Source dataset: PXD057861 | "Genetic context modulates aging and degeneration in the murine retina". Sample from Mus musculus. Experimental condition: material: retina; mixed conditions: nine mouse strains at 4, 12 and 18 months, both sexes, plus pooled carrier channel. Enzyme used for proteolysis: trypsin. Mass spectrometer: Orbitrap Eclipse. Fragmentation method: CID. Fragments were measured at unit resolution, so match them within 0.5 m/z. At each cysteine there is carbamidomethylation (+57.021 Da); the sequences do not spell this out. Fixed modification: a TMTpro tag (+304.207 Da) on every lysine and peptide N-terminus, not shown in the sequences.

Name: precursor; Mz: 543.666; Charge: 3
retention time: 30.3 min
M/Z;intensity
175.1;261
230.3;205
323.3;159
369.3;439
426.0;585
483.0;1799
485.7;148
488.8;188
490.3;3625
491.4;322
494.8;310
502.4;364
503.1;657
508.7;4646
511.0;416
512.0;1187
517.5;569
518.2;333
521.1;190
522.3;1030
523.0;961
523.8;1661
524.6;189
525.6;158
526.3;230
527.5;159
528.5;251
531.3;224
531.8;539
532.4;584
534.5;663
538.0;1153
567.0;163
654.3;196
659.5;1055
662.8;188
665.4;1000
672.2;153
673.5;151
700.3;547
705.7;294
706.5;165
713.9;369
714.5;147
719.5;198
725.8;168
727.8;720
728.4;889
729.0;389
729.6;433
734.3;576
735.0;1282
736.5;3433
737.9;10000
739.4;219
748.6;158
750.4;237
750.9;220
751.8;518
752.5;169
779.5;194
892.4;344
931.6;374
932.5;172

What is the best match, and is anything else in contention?
1) KLNPAANHR	0.99

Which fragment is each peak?
b1 737.9, b3^2 483.0, prec-H2O^3 538.0, b7^2 659.5, b4-H2O^2 522.3, y6 665.4, b8^2 728.4, b1^2 369.3, y8 892.4, y1 175.1

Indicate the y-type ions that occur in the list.
y1, y6 and y8.